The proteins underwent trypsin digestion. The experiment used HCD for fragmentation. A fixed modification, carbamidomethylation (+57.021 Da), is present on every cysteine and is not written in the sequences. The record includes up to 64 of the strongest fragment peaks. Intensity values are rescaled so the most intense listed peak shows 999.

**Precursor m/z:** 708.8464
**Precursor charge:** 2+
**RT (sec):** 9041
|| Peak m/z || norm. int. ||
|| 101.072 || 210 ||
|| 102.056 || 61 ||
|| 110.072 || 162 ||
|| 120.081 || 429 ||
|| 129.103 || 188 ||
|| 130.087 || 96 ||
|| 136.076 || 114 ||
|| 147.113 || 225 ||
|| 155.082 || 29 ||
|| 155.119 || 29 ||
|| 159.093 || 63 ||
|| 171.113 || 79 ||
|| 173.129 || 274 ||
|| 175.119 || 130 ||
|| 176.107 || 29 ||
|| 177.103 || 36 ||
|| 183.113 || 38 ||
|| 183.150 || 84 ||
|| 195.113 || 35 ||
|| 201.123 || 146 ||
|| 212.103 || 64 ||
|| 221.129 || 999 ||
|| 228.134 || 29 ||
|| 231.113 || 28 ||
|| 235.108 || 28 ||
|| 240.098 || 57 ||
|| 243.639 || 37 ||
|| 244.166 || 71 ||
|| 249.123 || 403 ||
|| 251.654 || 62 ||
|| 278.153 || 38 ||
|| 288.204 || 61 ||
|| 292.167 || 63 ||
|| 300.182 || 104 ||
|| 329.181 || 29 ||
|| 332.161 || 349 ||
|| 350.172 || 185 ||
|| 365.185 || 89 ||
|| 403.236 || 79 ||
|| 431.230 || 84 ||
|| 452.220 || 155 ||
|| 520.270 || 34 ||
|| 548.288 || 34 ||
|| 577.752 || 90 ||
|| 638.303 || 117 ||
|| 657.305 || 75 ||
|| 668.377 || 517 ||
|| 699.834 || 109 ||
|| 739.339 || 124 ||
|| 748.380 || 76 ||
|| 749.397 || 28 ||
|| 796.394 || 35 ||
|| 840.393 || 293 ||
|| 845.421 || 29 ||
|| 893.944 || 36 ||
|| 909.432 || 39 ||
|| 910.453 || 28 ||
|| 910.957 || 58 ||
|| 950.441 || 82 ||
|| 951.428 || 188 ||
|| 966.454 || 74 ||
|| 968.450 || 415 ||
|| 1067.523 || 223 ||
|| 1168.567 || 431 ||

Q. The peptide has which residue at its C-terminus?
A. Lysine, written K.

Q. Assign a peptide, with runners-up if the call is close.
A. TFTVQTTWSSMK
Match confidence: firm

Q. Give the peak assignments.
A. 101.072 is Q immonium, 120.081 is F immonium, 129.103 is y1-H2O, 130.087 is y1-NH3, 147.113 is y1, 159.093 is W immonium, 173.129 is TV-CO internal, 183.113 is TV-H2O internal, 201.123 is TV internal, 221.129 is a2, 228.134 is VQ internal, 231.113 is b2-H2O, 249.123 is b2, 278.153 is y2, 329.181 is TVQ internal, 332.161 is b3-H2O, 350.172 is b3, 365.185 is y3, 431.230 is b4-H2O, 452.220 is y4, 638.303 is y5, 699.834 is precursor-H2O++, 739.339 is y6, 840.393 is y7, 950.441 is y8-H2O, 951.428 is y8-NH3, 968.450 is y8, 1067.523 is y9, 1168.567 is y10

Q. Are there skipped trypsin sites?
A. Count: 0.

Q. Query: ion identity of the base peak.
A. The peak at m/z 221.129 comes from a2, that is, the first 2 residues (TF), charge 1+, minus CO.